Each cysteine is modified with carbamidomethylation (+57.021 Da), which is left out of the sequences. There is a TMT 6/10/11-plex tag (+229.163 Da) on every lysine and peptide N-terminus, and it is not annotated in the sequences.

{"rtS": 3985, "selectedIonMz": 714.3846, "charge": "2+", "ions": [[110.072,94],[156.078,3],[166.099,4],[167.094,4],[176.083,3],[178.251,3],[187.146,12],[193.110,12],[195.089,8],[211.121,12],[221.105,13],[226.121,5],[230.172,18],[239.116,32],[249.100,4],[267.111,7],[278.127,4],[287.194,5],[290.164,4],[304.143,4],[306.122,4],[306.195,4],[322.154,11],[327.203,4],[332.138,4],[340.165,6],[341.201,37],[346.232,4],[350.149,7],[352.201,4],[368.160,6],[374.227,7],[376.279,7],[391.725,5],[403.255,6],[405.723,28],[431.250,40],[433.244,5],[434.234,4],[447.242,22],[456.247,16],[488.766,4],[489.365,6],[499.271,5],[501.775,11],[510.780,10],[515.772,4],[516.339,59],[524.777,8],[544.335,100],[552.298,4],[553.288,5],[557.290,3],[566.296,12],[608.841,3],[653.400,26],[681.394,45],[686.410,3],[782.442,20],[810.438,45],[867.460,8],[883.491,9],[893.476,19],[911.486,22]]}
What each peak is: 287.194 = b1 +G; 374.227 = b2 +S; 431.250 = b3 +G; 544.335 = b4 +I; 681.394 = b5 +H; 341.201 = b5^2; 810.438 = b6 +E; 405.723 = b6^2; 911.486 = b7 +T; 456.247 = b7^2; 524.777 = b8^2 +H; 499.271 = y4-H2O; 893.476 = b7-H2O; 447.242 = b7-H2O^2; 515.772 = b8-H2O^2; 566.296 = b9-H2O^2; 346.232 = a2; 403.255 = a3; 516.339 = a4; 653.400 = a5; 782.442 = a6; 883.491 = a7; 211.121 = int. TH-CO; 221.105 = int. TH-H2O; 239.116 = int. TH; 249.100 = int. HE-H2O; 267.111 = int. HE; 322.154 = int. THT-H2O; 340.165 = int. THT; 350.149 = int. HET-H2O; 352.201 = int. HTL; 368.160 = int. HET; 110.072 = immonium H; 230.172 = cleaved tag
Candidate sequences:
1. GSGIHETHTLF: 98%
Matched intensity: 82%
Backbone bonds with an ion: 8 of 10
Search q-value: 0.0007
Protein: Nitrogen regulatory protein P-II (Dhaf_1144, B8G0Y8)
Location: 157-167
Measured neutral mass: 1426.755 Da
Termini: one end was not made by the enzyme
Residues the ladder does not order: T9-F11

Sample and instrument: Material from Desulfitobacterium hafniense DCB-2 was analysed. The sample: strain: DCB-2; material: cells; extract: OFF-Gel peptide fraction; fraction: 07. Protein cleavage by trypsin. Mass spectrometer Orbitrap Fusion Lumos, fragmentation HCD.